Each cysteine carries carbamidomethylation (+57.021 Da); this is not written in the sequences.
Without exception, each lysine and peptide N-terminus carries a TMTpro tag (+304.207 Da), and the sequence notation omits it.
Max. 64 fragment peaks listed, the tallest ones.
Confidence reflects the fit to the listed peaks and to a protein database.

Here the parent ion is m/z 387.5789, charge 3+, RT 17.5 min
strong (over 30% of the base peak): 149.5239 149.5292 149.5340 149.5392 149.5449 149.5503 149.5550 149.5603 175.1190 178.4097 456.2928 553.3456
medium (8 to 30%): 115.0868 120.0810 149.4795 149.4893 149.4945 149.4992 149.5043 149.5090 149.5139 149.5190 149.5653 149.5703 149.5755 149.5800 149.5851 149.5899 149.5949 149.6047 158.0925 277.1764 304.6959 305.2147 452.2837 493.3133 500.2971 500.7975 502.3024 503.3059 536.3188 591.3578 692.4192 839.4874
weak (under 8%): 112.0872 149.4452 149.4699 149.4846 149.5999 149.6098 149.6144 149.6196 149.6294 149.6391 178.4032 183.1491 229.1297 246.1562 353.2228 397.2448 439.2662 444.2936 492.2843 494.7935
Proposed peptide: FRPPIAR (confidence 0.98)
Modifications: only the fixed ones; Elemental formula: C48[13C]7H90N14[15N]2O11; Calculated monoisotopic mass: 1159.7151 Da; Precursor mass error: -0.2 ppm; Matched intensity: 26%; Cleavages seen: 5 of 6; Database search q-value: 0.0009; From protein: Quinone oxidoreductase-like protein 1 (CRYZL1, O95825); Location: 188-194; Organism: Homo sapiens; Observed mass: 1159.715 Da; Stretches of unproven order: P4-I5
Identified fragments: [(112.09, "immonium R-NH3"), (120.08, "immonium F"), (158.09, "y1-NH3"), (175.12, "y1"), (229.13, "y2-NH3"), (246.16, "y2"), (277.18, "y5 2+"), (304.70, "b2 2+"), (305.21, "whole tag"), (353.22, "b3 2+"), (439.27, "y4-NH3"), (452.28, "b1"), (456.29, "y4"), (536.32, "y5-NH3"), (553.35, "y5"), (591.36, "b2-NH3"), (692.42, "y6-NH3")]

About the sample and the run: Derived from Homo sapiens. Sample details: strain: HCT116; material: cell lysate; extract: soluble fraction after 48-58 °C heat gradient; multiplexed treatments: water control, O-acetyl-ADP-ribose, ADP-ribose, nicotinamide, NAD, AMP (1 mM each). The proteins had been digested by trypsin. Peptides were fragmented with HCD and the spectra were recorded on Orbitrap Fusion Lumos.